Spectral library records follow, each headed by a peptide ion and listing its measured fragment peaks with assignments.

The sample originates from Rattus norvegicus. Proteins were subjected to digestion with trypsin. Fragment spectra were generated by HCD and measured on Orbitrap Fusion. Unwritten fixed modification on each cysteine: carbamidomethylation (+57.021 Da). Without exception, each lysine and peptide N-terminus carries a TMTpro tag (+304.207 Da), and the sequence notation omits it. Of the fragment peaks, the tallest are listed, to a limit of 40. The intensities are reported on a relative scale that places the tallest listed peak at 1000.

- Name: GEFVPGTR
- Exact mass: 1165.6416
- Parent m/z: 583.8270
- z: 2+
157.061 (85)
158.092 (106) <y1-NH3+>
175.119 (623) <y1+>
230.170 (339)
233.180 (145)
255.145 (84)
256.129 (125) <internal PGT>
305.214 (419) <tag ion>
370.209 (142)
376.252 (147)
388.288 (253)
413.214 (695) <y4-NH3+>
430.241 (559) <y4+>
442.277 (133)
451.320 (562)
488.283 (116)
491.279 (1000) <b2+>
520.342 (87)
529.310 (105) <y5+>
538.352 (287)
560.809 (110)
561.278 (132)
607.374 (193)
610.353 (87) <a3+>
622.319 (338)
638.347 (518) <b3+>
676.378 (312) <y6+>
679.341 (98)
708.422 (139)
709.421 (165) <a4+>
737.416 (356) <b4+>
751.362 (174)
866.390 (514)
937.487 (124)
994.508 (115)
1005.514 (282)
1006.514 (528)
1009.524 (428)
1010.527 (525)
1011.531 (844)
Assignment confidence: secure